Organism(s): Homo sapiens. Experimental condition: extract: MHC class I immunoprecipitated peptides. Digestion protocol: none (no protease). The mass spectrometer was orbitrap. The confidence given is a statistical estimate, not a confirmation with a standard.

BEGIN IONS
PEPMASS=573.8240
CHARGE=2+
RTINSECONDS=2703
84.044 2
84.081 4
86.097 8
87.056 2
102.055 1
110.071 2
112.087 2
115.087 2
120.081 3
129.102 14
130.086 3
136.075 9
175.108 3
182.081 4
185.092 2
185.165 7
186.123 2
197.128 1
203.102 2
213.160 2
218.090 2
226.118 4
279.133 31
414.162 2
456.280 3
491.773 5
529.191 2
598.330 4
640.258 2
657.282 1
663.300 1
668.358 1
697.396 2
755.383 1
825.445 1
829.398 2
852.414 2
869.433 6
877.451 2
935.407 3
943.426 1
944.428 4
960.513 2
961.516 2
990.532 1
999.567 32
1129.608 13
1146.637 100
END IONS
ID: RIAQEVQRF - highly likely
Precursor mass error: +2.5 ppm; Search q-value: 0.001; Organism: Homo sapiens; Precursor neutral mass: 1145.633 Da; Order taken from the database: A3-E5, R8-F9
Peaks accounted for:
m/z 84.044: Imm-E-H2O
m/z 86.097: Imm-L/I
m/z 102.055: Imm-E
m/z 112.087: Imm-R-NH3
m/z 120.081: Imm-F
m/z 598.330: b5
m/z 697.396: b6
m/z 825.445: b7
m/z 877.451: y7
m/z 990.532: y8
m/z 1146.637: precursor